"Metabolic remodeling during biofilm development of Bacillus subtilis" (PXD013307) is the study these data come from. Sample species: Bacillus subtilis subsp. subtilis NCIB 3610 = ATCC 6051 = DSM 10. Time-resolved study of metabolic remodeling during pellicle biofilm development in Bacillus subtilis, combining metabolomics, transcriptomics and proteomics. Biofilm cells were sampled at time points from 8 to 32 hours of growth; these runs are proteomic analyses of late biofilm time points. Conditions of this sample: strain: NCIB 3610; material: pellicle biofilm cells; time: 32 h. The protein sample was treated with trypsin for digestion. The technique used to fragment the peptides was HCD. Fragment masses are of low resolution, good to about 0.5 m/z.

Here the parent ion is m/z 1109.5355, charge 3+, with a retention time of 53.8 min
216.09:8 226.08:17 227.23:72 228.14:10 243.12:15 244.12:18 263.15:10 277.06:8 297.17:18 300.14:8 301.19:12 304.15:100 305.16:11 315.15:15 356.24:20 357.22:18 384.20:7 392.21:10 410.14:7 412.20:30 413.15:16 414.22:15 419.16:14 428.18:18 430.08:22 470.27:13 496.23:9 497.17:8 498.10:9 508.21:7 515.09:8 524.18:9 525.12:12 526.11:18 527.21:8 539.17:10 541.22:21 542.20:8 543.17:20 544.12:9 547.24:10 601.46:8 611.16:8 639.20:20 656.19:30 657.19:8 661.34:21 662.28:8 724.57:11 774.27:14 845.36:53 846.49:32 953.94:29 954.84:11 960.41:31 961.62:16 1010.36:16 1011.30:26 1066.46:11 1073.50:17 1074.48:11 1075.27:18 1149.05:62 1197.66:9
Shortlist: {"IIENADIFDFELSQEDMDKIDALNKDER": "99%"}
Molecular formula: C143H224N36O53S; Precursor error: +5.6 ppm; Protein match: Glyoxal reductase (yvgN, O32210); Residues: 239-266; Protein's organism: Bacillus subtilis; Stretches of unproven order: I7-F10, S13-K19, E27-R28
Fragment annotation: 227.23 is b2; 304.15 is y2; 356.24 is b3; 419.16 is y3; 470.27 is b4; 524.18 is b5-17; 541.22 is b5; 542.20 is b5 iso1; 547.24 is y4; 639.20 is b6-17; 656.19 is b6; 657.19 is b6 iso1; 661.34 is y5; 662.28 is y5 iso1; 774.27 is y6; 845.36 is y7; 953.94 is y16^2; 960.41 is y8; 1010.36 is y17^2; 1073.50 is y9; 1074.48 is y9 iso1; 1075.27 is y18^2